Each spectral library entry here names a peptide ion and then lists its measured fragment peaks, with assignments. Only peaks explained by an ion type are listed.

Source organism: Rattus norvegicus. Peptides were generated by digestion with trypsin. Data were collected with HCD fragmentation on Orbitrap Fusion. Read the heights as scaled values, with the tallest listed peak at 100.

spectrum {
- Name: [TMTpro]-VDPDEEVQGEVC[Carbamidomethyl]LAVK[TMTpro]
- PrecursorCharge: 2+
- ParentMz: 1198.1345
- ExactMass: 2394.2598
m/z,norm. int. (%),assignment
228.134,4,int. VQ
305.214,23,intact tag
315.130,4,int. QGE
376.288,21,a1
404.283,36,b1
451.319,69,y1
471.172,5,int. PDEE
519.309,100,b2
550.388,29,y2
621.425,18,y3
731.389,15,b4
734.508,8,y4
860.431,10,b5
894.539,12,y5
989.473,13,b6
993.609,10,y6
1088.543,10,b7
1179.671,8,y8
1307.728,6,y9
1402.659,5,b10
}
Conf.: 99%

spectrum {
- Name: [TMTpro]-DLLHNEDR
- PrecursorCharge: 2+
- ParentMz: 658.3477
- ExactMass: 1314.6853
m/z,norm. int. (%),assignment
158.092,11,y1-NH3
175.119,100,y1
252.109,16,int. HN
273.119,5,y2-NH3
290.146,34,y2
305.214,17,intact tag
364.234,5,int. LLH
392.238,6,b4^2
419.188,4,y3
420.241,39,b1
449.259,9,b5^2
496.178,12,int. HNED
505.330,5,a2
516.205,8,y4-NH3
533.231,10,y4
533.325,23,b2
571.292,7,b7^2
618.413,5,a3
646.409,36,b3
649.343,5,p-H2O^2
653.264,10,y5-NH3
670.290,12,y5
783.374,7,y6
783.468,7,b4
896.458,71,y7
897.508,5,b5
}
Conf.: 99%

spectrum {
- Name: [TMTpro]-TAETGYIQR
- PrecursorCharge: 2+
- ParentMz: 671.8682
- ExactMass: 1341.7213
m/z,norm. int. (%),assignment
136.076,45,immonium Y
158.092,10,y1-NH3
175.119,100,y1
286.151,30,y2-NH3
303.177,13,y2
305.214,23,intact tag
322.140,10,int. TGY
399.235,16,y3-NH3
406.262,24,b1
477.299,13,b2
578.346,7,a3
606.341,25,b3
636.346,15,y5
662.862,10,p-H2O^2
707.388,15,b4
737.393,62,y6
764.410,62,b5
866.434,8,y7
899.478,31,a6
927.473,59,b6
937.473,24,y8
1040.557,18,b7
}
Conf.: 99%

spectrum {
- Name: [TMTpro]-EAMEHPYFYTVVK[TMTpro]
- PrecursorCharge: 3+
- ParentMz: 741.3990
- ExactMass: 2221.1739
m/z,norm. int. (%),assignment
120.081,4,immonium F
136.076,6,immonium Y
233.129,45,int. PY-CO
235.119,8,int. HP
261.123,43,int. PY
267.109,4,int. EH
283.144,8,int. YF-CO
305.215,9,intact tag
311.139,6,int. YF
394.176,5,int. FYT-H2O
398.182,3,int. HPY
406.262,3,a1
408.192,23,int. PYF
412.186,3,int. FYT
434.257,19,b1
442.717,4,b5-H2O^2
451.320,62,y1
451.722,77,b5^2
500.248,18,b6^2
505.294,22,b2
550.388,56,y2
571.255,4,int. PYFY
581.780,27,b7^2
608.340,6,a3
636.335,31,b3
649.457,23,y3
655.314,14,b8^2
736.845,5,b9^2
737.382,14,a4
750.504,28,y4
765.377,100,b4
778.364,14,b10-H2O^2
874.441,21,a5
902.436,39,b5
913.568,16,y5
1060.636,9,y6
1320.753,4,y8
}
Conf.: 99%

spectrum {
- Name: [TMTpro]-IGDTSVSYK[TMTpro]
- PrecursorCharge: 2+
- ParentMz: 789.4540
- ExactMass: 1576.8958
m/z,norm. int. (%),assignment
305.214,71,intact tag
390.303,57,a1
418.298,96,b1
451.320,86,y1
475.319,17,b2
590.347,99,b3
614.383,51,y2
663.399,5,a4
683.404,6,y3-H2O
691.394,21,b4
701.415,100,y3
750.432,10,a5
760.416,16,b5-H2O
778.426,50,b5
780.449,10,p-H2O^2
800.483,21,y4
849.499,16,a6
859.484,18,b6-H2O
877.494,45,b6
887.515,23,y5
946.516,14,b7-H2O
964.526,32,b7
970.550,4,y6-H2O
988.562,46,y6
1099.592,6,a8
1103.591,5,y7
1109.578,15,b8-H2O
1127.588,8,b8
1142.601,5,y8-H2O
1160.611,45,y8
}
Conf.: 99%

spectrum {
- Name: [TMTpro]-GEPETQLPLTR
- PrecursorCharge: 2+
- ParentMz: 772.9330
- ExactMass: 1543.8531
m/z,norm. int. (%),assignment
157.108,8,y1-H2O
158.092,9,y1-NH3
175.119,54,y1
259.140,20,y2-NH3
305.214,29,intact tag
310.139,10,int. PET-H2O
328.150,10,int. PET
362.235,24,b1
456.208,17,int. PETQ
463.283,23,a2
469.276,39,y4-NH3
486.303,54,y4
491.278,82,b2
569.291,17,int. PETQL
599.386,19,y5
717.373,29,b4
727.445,13,y6
763.927,11,p-H2O^2
800.413,8,b5-H2O
818.418,8,b5
828.492,38,y7
946.477,31,b6
1054.586,100,y9
1059.563,22,b7
}
Conf.: 99%